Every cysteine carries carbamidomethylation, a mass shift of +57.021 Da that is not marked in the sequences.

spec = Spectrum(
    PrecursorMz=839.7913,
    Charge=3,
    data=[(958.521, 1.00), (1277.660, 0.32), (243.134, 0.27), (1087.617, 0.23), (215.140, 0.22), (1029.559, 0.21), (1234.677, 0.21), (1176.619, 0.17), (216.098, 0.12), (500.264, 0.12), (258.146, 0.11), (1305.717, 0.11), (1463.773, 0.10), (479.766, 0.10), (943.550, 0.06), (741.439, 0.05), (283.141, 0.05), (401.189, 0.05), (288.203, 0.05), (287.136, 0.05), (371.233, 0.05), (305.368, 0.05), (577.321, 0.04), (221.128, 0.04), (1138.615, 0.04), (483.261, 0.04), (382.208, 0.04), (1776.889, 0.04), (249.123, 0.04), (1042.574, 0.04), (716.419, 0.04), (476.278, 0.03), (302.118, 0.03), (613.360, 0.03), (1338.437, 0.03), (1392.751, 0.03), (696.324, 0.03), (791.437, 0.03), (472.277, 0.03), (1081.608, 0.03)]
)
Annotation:
215.140: a_2
221.128: internal TF-28
243.134: b_2
249.123: internal TF
258.146: internal TGV
283.141: internal PAN
302.118: internal PGM[Oxidation]
371.233: b_7^2
382.208: internal PANV
472.277: a_5
476.278: y_4
479.766: y_9^2
500.264: b_5
577.321: y_5
613.360: b_6
741.439: b_7
958.521: y_9
1029.559: y_10
1042.574: b_10
1087.617: y_21^2
1176.619: y_11
1277.660: y_12
1776.889: y_17
Putative IDs:
1. IETGVLKPGM[Oxidation]VVTFAPANVTTEVK (confidence 0.98)
Precursor mass error: -1.6 ppm; Matched intensity: 75%; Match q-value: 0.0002; Precursor neutral mass: 2516.352 Da; Residues the ladder does not order: I1-E2, G4-V5, P8-M10, P16-V19, T21-K24

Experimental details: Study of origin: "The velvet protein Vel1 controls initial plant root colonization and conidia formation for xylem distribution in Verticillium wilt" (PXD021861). Sample origin: Verticillium dahliae JR2. Sample details: strain: JR2; material: mycelium; medium: potato dextrose medium; time: 72 h growth; extract: GFP-Trap affinity pull-down. The proteins had been digested by trypsin. The data come from Q Exactive HF. The software merged each recognised isotope cluster into one peak at charge 1.